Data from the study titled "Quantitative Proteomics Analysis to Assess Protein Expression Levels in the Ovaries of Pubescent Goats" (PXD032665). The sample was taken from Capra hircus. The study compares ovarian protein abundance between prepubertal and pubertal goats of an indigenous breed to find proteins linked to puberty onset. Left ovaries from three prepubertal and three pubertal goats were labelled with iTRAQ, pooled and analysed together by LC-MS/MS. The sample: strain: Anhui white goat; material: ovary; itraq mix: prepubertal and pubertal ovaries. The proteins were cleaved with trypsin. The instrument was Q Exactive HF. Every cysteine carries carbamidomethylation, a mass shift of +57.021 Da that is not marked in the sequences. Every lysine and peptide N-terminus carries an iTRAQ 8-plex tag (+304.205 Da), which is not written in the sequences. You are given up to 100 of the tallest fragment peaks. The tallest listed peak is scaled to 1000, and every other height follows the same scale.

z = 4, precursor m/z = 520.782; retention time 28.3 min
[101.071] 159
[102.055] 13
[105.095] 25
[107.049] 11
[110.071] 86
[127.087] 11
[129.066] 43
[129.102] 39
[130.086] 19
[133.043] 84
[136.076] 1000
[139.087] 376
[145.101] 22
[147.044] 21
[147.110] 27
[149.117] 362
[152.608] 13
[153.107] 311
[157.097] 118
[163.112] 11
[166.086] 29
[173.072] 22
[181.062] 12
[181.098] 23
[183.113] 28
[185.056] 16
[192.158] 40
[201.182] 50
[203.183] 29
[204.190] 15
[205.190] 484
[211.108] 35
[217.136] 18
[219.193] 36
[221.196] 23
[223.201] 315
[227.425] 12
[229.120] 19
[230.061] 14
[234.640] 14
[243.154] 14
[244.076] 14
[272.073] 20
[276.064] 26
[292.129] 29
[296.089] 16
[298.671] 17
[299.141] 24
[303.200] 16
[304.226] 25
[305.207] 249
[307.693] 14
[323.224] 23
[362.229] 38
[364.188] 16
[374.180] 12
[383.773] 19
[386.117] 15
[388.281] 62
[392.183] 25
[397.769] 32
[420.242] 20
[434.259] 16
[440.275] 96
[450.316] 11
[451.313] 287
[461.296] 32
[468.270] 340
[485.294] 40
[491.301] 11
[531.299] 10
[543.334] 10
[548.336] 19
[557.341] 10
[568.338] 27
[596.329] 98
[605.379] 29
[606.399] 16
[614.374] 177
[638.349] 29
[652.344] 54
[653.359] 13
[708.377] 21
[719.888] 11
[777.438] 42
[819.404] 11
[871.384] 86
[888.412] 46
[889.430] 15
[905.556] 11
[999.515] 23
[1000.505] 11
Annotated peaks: [(451.31, "y1 +K"), (614.37, "y2 +Y"), (307.69, "y2(2+)"), (777.44, "y3 +Y"), (605.38, "y4(2+) +K"), (468.27, "b1 +Y"), (596.33, "b2 +Q"), (871.38, "b4 +CD"), (652.34, "b5(2+) +K"), (440.28, "a1"), (568.34, "a2"), (101.07, "imm. Q"), (133.04, "imm. C(cam)"), (136.08, "imm. Y")]
Possible peptides:
1. YQCDKYYK (confidence 90%)
Molecular formula: C74[13C]21H146N21[15N]3O25S
Share of listed intensity explained: 39%
Bonds covered: 6 of 7
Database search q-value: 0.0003
Residues whose order the peaks leave open: C3-D4